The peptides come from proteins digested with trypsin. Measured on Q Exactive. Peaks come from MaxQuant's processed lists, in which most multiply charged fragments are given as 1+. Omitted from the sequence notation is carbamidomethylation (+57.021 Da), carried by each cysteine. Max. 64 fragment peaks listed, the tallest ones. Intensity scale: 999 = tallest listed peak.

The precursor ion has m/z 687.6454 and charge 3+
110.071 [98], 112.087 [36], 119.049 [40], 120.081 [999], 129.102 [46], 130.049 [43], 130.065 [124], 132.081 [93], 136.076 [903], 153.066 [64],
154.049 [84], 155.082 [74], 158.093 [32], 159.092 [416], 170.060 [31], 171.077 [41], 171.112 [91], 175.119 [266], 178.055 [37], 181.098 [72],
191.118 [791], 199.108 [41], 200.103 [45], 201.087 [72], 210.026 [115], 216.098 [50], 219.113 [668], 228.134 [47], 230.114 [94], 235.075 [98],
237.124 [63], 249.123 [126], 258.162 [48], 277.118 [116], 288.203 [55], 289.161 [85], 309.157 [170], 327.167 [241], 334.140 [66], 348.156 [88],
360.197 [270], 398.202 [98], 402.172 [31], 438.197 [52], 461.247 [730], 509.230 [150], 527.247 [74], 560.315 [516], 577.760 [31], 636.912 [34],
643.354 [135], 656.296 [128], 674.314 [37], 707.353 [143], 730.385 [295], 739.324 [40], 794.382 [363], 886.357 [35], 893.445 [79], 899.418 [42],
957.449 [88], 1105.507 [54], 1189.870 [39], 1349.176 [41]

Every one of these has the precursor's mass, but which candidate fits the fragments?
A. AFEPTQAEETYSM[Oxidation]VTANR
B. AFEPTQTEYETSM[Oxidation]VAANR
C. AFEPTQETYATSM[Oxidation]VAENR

Answer: A

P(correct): 0.99
Fragment assignments:
- 120.081: imm F
- 136.076: imm Y
- 191.118: a2+
- 461.247: y4+
- 219.113: b2+
- 560.315: y5+
- 794.382: y7+
- 730.385: y7-CH4SO+
- 360.197: y3+
- 175.119: y1+
- 327.167: internal PTQ
- 309.157: internal PTQ-H2O
- 707.353: y6+
- 643.354: y6-CH4SO+
- 249.123: internal FE-CO
- 277.118: internal FE
- 235.075: internal SM[Oxidation]
- 398.202: internal PTQA
- 230.114: internal TQ
- 171.112: internal PT-CO
- 348.156: b3+
- 957.449: y8+
- 289.161: y2+
- 893.445: y8-CH4SO+
- 527.247: internal PTQAE
- 181.098: internal PT-H2O
- 201.087: internal AE
- 200.103: internal QA
- 199.108: internal PT
- 674.314: b6+
- 112.087: imm R-NH3
- 158.093: y1-NH3+